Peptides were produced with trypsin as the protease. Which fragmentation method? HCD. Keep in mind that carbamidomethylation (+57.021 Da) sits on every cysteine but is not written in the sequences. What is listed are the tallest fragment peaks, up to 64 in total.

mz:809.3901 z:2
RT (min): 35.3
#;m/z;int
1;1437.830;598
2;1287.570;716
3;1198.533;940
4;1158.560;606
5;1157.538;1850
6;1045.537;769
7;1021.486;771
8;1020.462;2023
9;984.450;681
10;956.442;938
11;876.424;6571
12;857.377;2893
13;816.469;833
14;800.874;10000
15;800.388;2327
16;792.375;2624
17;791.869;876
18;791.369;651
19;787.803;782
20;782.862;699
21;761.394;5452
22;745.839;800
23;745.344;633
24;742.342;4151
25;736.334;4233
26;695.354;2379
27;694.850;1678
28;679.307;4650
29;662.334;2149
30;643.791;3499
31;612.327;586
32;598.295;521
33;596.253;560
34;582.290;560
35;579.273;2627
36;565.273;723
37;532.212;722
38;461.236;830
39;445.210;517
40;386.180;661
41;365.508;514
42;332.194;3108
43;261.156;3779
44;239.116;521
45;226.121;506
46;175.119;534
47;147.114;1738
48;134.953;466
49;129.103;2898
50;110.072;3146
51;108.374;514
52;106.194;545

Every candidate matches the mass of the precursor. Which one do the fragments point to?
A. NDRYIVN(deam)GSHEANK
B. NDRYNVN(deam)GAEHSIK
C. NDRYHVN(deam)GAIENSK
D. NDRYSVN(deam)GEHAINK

Answer: A
In terms of matched b and y ions, the counts are 18 for A, 4 for B, 4 for C and 6 for D.

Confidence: 0.99
Identified fragments:
mz,ion
147.114,y1+
261.156,y2+
332.194,y3+
461.236,y4+
598.295,y5+
742.342,y7+
857.377,y8+
956.442,y9+
694.850,y12++
386.180,b3+
662.334,b5+
761.394,b6+
876.424,b7+
1157.538,b10+
579.273,b10++
643.791,b11++
679.307,b12++
736.334,b13++
129.103,y1-H2O+
532.212,b4-NH3+
800.388,prec-H2O++
800.874,prec-NH3++
110.072,imm. H
695.354,y12++ iso1